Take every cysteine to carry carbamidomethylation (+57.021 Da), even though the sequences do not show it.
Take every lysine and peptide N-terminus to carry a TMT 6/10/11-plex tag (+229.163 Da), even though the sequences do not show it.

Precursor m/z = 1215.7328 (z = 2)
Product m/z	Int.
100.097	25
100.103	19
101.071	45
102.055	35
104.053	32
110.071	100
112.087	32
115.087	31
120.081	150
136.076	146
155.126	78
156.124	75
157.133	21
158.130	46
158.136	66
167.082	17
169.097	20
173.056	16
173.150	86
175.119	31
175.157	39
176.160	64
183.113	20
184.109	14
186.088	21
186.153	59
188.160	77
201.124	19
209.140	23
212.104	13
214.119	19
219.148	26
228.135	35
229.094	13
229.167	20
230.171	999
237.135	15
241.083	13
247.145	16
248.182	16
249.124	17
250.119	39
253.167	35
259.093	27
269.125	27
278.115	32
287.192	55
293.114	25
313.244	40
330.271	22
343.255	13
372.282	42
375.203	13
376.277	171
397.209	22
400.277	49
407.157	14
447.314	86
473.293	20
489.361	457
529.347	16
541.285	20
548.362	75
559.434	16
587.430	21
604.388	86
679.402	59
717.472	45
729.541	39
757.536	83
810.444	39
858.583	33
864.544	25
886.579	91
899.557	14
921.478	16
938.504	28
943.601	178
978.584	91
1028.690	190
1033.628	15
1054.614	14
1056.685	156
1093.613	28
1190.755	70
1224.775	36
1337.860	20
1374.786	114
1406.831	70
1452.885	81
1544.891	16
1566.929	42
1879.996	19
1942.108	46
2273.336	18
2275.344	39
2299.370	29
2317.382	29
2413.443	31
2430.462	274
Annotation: 102.055 -> immonium E; 120.081 -> immonium F; 230.171 -> whole tag; 287.192 -> b1; 372.282 -> a2; 375.203 -> int NFL; 397.209 -> int EGIP; 400.277 -> b2; 489.361 -> y2; 604.388 -> y3; 717.472 -> y4; 729.541 -> a3; 757.536 -> b3; 858.583 -> a4; 864.544 -> y5; 886.579 -> b4; 943.601 -> b5; 978.584 -> y6; 1028.690 -> a6; 1056.685 -> b6; 1093.613 -> y7; 1224.775 -> b8; 1337.860 -> b9; 1374.786 -> y10; 1452.885 -> b10; 1544.891 -> y12; 1566.929 -> b11; 1942.108 -> b14; 2299.370 -> b15; 2430.462 -> p
Plausible peptides:
- GLKEGIPALDNFLDKL, probability 0.99
Precursor error: +0.3 ppm; Intensity explained: 58%; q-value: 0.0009; Protein match: Elongation factor 2 (EEF2, P13639)

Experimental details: The sample was prepared from Homo sapiens. Recorded for this sample: strain: iPSC line with NKX2-1 GFP and SFTPC tdTomato reporters; material: iPSC-derived alveolar epithelial type 2 cells; genotype: doxycycline-inducible KRAS G12D in AAVS1; extract: whole proteome; tmt mix: doxycycline vs vehicle. Peptides were produced with trypsin as the protease. Spectrometer: Q Exactive HF-X. The peak lists were processed by MaxQuant, which moves fragments of known charge to their 1+ m/z.